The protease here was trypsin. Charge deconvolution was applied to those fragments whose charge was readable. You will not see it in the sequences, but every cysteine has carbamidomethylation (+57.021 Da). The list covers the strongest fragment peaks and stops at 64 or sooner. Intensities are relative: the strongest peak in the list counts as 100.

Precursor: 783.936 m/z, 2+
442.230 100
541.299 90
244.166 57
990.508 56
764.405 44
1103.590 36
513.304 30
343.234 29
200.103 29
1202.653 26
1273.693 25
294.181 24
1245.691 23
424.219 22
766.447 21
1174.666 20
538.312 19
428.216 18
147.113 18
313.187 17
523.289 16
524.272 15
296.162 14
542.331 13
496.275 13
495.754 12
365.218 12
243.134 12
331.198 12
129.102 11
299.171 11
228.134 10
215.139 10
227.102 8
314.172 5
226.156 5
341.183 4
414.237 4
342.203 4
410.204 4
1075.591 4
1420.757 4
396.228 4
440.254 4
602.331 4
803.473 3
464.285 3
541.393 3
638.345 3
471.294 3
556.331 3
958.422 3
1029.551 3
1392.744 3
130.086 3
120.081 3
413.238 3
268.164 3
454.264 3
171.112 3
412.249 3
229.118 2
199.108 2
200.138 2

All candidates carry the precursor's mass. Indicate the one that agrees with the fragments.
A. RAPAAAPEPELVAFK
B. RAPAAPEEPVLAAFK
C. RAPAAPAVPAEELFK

RAPAAAPEPELVAFK, labeled A.

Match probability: 0.99
Interpreted peaks: {"y1": 147.113, "y2": 294.181, "y3": 365.218, "y4": 464.285, "y7": 803.473, "y9": 1029.551, "b6": 538.312, "b8": 764.405, "b10": 990.508, "b10++": 495.754, "b11": 1103.590, "b12": 1202.653, "b13": 1273.693, "b14": 1420.757, "y1-H2O": 129.102, "y1-NH3": 130.086, "y14-H2O": 1392.744, "a11": 1075.591, "a12": 1174.666, "a13": 1245.691, "int ELV": 342.203, "int ELVA": 413.238, "imm. F": 120.081}